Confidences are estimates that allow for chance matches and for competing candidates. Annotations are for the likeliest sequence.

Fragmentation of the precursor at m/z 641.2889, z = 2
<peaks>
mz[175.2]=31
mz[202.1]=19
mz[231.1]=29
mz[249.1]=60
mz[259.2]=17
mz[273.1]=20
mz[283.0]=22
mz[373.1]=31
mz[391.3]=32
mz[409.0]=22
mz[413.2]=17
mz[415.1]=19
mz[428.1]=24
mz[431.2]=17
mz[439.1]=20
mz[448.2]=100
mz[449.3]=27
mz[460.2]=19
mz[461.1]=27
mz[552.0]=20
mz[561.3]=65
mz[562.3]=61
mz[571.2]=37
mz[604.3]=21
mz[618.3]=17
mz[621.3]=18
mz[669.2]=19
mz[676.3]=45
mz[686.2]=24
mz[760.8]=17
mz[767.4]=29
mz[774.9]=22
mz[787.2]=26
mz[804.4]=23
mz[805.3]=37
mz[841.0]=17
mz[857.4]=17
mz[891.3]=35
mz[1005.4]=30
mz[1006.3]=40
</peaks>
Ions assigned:
175.2 → y1 +R
448.2 → y4 +GTD
561.3 → y5 +I
676.3 → y6 +D
804.4 → y7 +Q
891.3 → y8 +S
1005.4 → y9 +N
273.1 → y2-17
431.2 → y4-17
259.2 → b2-18
373.1 → b3-18
460.2 → b4-18
461.1 → b4-17
249.1 → a2
391.3 → y3 or b3
449.3 → y4 iso1
Proposed peptides:
1. EFNSQDIGTDR, firm
Mods: none | Calculated monoisotopic mass: 1280.5633 Da | Bonds covered: 7 of 10 | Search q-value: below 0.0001 | Protein match: Hemolysin-type calcium-binding region (Tery_2055, Q113M8) | Protein positions: 549-559 | Organism: Trichodesmium erythraeum | Observed mass: 1280.563 Da

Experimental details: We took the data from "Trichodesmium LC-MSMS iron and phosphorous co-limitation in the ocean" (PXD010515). This sample is of Trichodesmium erythraeum IMS101 origin. Sample details: strain: IMS101. Protease: trypsin. Instrument for these spectra: Orbitrap Fusion. MS2 resolution: low (0.5 m/z tolerance).